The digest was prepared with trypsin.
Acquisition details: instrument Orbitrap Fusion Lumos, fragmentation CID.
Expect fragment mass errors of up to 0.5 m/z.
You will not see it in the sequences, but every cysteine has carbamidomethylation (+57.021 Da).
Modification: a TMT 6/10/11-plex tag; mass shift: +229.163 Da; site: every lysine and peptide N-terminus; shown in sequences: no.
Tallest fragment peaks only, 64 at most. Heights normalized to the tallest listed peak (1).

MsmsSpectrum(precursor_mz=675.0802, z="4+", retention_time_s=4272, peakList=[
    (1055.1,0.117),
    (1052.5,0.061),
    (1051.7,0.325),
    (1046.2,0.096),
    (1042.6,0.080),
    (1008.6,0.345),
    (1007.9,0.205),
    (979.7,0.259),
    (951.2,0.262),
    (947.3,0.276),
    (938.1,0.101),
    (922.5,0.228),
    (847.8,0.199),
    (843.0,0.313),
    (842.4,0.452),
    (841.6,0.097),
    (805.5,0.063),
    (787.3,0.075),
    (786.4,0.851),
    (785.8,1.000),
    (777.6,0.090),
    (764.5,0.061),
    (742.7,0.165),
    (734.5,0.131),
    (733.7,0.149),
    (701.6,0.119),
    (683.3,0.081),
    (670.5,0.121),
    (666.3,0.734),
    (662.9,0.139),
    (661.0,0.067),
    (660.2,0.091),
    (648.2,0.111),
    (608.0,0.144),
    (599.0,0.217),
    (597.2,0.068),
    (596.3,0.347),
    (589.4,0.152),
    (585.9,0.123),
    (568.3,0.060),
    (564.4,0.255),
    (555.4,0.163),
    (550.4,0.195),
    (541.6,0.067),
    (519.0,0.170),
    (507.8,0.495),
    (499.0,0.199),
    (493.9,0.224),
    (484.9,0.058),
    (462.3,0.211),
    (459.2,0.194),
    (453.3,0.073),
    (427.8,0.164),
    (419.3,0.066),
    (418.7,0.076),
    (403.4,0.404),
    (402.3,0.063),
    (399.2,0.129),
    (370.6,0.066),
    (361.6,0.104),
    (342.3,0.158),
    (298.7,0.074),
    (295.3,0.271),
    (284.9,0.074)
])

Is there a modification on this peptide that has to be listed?
No, nothing to report.

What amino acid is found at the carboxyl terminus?
Residue: arginine (R).

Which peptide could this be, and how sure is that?
ATGHSGGGCISQGQSYDTDKGR - 99%

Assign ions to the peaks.
589.4 [y3], 295.3 [y3^2], 805.5 [y5], 403.4 [y5^2], 585.9 [y8^2], 742.7 [y11^2], 785.8 [y12^2], 842.4 [y13^2], 922.5 [y14^2], 951.2 [y15^2], 979.7 [y16^2], 1007.9 [y17^2], 1051.7 [y18^2], 701.6 [y18^3], 402.3 [b2], 459.2 [b3], 596.3 [b4], 298.7 [b4^2], 683.3 [b5], 342.3 [b5^2], 399.2 [b7^2], 427.8 [b8^2], 507.8 [b9^2], 564.4 [b10^2], 608.0 [b11^2], 764.5 [b14^2], 947.3 [b17^2], 1055.1 [b19^2], 599.0 [b11-18^2], 662.9 [b12-18^2], 938.1 [b17-18^2], 568.3 [a4], 597.2 [b4 iso1]

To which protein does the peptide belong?
protein-ribulosamine 3-kinase (Fn3krp, F7F739), residues 542 to 563.

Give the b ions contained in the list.
b2, b3, b4, b5, b7, b8, b9, b10, b11, b14, b17 and b19.

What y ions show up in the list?
y3, y5, y8, y11, y12, y13, y14, y15, y16, y17 and y18.